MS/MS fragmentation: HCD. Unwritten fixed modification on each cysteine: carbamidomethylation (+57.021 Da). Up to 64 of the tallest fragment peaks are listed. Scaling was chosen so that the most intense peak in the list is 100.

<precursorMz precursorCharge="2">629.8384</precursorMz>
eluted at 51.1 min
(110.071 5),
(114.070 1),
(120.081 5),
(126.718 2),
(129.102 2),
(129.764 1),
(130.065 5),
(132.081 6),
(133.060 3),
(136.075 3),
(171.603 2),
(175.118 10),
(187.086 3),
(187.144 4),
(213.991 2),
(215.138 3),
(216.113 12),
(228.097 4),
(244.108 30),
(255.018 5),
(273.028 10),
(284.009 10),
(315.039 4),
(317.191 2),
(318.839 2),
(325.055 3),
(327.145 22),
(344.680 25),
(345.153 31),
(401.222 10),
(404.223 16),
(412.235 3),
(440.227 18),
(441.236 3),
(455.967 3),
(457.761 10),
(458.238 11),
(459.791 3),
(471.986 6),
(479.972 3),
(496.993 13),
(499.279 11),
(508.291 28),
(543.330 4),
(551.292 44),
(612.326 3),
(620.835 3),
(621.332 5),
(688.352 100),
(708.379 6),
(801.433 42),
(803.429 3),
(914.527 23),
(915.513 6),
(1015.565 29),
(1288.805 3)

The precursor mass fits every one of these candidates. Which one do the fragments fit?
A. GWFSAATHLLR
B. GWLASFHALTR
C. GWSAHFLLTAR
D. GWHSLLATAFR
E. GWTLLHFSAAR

Select E (GWTLLHFSAAR). Matched b and y ions: 4 for A, 4 for B, 4 for C, 4 for D and 16 for E.

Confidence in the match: very high, 99%
Explained peaks: 110.071 [imm. H], 120.081 [imm. F], 175.118 [y1], 187.144 [TL-CO internal], 215.138 [TL internal], 216.113 [a2], 244.108 [b2], 317.191 [y3], 327.145 [b3-H2O], 344.680 [y6++], 345.153 [b3], 401.222 [y7++], 404.223 [y4], 440.227 [b4-H2O], 457.761 [y8++], 458.238 [b4], 499.279 [y9-H2O++], 508.291 [y9++], 551.292 [y5], 620.835 [precursor-H2O++], 621.332 [precursor-NH3++], 688.352 [y6], 708.379 [b6], 801.433 [y7], 914.527 [y8], 1015.565 [y9]